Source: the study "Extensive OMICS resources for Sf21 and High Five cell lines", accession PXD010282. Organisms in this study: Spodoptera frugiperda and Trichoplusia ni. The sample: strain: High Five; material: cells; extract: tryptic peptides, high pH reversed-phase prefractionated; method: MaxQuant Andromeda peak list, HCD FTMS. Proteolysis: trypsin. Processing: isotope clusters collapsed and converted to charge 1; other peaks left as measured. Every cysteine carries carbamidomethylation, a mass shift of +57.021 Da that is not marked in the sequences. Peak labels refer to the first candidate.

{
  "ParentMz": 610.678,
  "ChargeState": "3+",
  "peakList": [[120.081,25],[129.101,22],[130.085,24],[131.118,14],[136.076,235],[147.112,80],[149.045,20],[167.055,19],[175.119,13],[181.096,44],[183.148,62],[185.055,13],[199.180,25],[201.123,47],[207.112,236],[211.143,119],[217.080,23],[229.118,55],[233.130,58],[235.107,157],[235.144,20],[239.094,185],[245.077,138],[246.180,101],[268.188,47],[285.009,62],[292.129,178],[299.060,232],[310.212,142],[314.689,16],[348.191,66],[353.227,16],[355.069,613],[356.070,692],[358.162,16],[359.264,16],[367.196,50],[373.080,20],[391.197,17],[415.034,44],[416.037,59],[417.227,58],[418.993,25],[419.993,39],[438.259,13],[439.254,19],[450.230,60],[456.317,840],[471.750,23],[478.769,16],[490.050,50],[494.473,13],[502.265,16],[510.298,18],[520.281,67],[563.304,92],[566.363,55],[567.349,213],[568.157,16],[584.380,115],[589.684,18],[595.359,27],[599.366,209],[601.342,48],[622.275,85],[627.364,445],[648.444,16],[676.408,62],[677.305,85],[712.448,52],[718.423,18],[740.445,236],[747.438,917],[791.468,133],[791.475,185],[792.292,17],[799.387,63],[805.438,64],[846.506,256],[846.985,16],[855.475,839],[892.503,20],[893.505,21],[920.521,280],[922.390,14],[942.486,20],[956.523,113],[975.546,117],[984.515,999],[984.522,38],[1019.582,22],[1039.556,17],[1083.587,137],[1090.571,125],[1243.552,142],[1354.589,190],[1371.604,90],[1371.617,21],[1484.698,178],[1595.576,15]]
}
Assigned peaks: 147.112 (y1), 246.180 (y2), 359.264 (y3), 456.317 (y4), 584.380 (y5), 747.438 (y6), 846.506 (y7), 975.546 (y8), 1090.571 (y9), 417.227 (b3), 627.364 (b5), 740.445 (b6), 855.475 (b7), 984.515 (b8), 1083.587 (b9), 129.101 (y1-H2O), 130.085 (y1-NH3), 567.349 (y5-NH3), 353.227 (b3-CH4SO), 791.475 (b7-CH4SO), 920.521 (b8-CH4SO), 1019.582 (b9-CH4SO), 233.130 (a2), 599.366 (a5), 712.448 (a6), 956.523 (a8), 183.148 (internal-PI-CO), 201.123 (internal-LD-CO), 211.143 (internal-PI), 217.080 (internal-DE-CO), 229.118 (internal-LD), 245.077 (internal-DE), 292.129 (internal-YQ), 310.212 (internal-PLV), 358.162 (internal-LDE), 391.197 (internal-VYQ), 439.254 (internal-PILD), 502.265 (internal-YQPL), 136.076 (immonium Y)
Rank 1: M(ox)IRPILDEVYQPLVK (0.99)
Mods: oxidation on M1
Formula: C84H140N20O23S
Matched intensity: 62%
Taxon: Trichoplusia ni
Observed mass: 1829.012 Da